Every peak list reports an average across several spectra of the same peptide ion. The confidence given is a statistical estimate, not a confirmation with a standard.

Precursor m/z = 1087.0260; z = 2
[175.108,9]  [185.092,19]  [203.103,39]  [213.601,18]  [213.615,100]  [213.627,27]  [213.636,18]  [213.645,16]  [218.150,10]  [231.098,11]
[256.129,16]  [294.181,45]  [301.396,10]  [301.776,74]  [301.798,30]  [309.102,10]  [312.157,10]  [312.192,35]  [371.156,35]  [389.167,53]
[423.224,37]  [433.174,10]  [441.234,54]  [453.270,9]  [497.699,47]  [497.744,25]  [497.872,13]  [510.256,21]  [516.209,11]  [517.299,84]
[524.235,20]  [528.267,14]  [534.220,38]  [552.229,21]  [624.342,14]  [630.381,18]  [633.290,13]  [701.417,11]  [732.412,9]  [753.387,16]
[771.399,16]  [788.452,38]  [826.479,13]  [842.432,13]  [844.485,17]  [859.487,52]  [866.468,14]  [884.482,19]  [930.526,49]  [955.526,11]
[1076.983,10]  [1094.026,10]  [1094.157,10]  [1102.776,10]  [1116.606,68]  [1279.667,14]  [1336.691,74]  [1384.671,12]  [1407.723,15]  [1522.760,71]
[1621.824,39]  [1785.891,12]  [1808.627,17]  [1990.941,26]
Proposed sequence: TTADYVDAGYWAASAIK[Acetyl]EAK - very strong
PTMs: acetylation on K17; Chemical formula: C98H145N23O33; Intensity explained: 47%; Bonds covered: 15 of 19; Protein: Phosphoserine aminotransferase (serC, P23721); Organism: Escherichia coli; Residues whose order the peaks leave open: A3-D4, K17-E18, A19-K20
Peak identities: y(4) (517.299); y(12) (1336.691); y(14) (1522.760); y(10) (1116.606); b(4) (389.167); y(8) (859.487); y(9) (930.526); y(15) (1621.824); b(2) (203.103); y(7) (788.452); b(5)-H2O (534.220); b(4)-H2O (371.156); b(5) (552.229); a(5) (524.235); b(2)-H2O (185.092); y(5) (630.381); b(3)-H2O (256.129); y(13) (1407.723); y(11) (1279.667); b(6)-H2O (633.290); y(6) (701.417); y(2) (218.150); a(2) (175.108)

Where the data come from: Species sampled: Escherichia coli. Precursors were fragmented using HCD.